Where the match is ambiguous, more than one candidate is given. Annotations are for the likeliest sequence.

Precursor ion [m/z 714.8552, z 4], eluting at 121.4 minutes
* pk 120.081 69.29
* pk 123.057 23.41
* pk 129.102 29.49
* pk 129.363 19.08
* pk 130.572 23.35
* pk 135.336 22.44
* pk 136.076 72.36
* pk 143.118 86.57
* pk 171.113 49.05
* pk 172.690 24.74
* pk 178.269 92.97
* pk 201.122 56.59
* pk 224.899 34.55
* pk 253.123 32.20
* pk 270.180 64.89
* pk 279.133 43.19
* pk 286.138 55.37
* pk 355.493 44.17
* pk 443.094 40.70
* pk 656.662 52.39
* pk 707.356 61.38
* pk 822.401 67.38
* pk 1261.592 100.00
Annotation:
  120.081 immonium F
  143.118 a(2)
  171.113 b(2)
  286.138 b(3)
  707.356 y(5)
  822.401 y(6)
  1261.592 y(10)
Putative IDs:
1) GIDIEGVSHVINFDVPNDIDFFTHR | about even

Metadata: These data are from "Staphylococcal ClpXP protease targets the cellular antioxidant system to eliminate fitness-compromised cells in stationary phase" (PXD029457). The sample derives from Staphylococcus aureus. Peptides were produced with trypsin as the protease. The instrument in this experiment was Orbitrap Fusion Lumos.